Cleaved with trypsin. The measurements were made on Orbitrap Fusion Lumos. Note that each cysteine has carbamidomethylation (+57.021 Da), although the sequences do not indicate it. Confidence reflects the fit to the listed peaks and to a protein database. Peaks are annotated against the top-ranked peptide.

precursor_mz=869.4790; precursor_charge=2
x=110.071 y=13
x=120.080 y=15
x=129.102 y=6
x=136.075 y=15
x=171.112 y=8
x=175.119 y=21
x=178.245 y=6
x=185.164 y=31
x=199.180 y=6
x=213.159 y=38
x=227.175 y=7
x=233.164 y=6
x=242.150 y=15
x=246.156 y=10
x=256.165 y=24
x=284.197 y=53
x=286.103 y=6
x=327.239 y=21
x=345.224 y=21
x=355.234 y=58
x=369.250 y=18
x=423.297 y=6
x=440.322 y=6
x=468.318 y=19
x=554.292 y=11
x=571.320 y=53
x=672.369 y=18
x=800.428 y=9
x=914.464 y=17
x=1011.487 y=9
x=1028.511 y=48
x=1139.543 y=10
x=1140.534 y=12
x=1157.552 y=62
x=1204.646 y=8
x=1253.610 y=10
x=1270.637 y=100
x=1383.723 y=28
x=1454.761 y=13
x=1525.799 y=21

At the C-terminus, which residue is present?
The residue is arginine (R).

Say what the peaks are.
- 175.119: y1
- 345.224: y3
- 571.320: y5
- 672.369: y6
- 800.428: y7
- 914.464: y8
- 1028.511: y9
- 1157.552: y10
- 1270.637: y11
- 1383.723: y12
- 1454.761: y13
- 1525.799: y14
- 213.159: b2
- 284.197: b3
- 355.234: b4
- 468.318: b5
- 554.292: y5-NH3
- 1011.487: y9-NH3
- 1139.543: y10-H2O
- 1140.534: y10-NH3
- 1253.610: y11-NH3
- 185.164: a2
- 327.239: a4
- 440.322: a5
- 171.112: internal-VA
- 199.180: internal-IL-CO
- 227.175: internal-IL
- 242.150: internal-VAA
- 256.165: internal-AAI
- 369.250: internal-AAIL

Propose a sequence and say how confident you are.
1) IVAAILENNQTPEGIR (confident, 99%)

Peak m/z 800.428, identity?
m/z 800.428 is identified as y7, representing the last 7 residues (QTPEGIR), charge 1+.

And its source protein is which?
Serine--tRNA ligase (CUC04_02260, A0A2G9IEY7), residues 395 to 410; number of other genes with the same peptide: 12.

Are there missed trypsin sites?
Zero missed sites.

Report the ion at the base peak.
The signal at m/z 1270.637 is annotated y11: the last 11 residues (LENNQTPEGIR), charge 1+.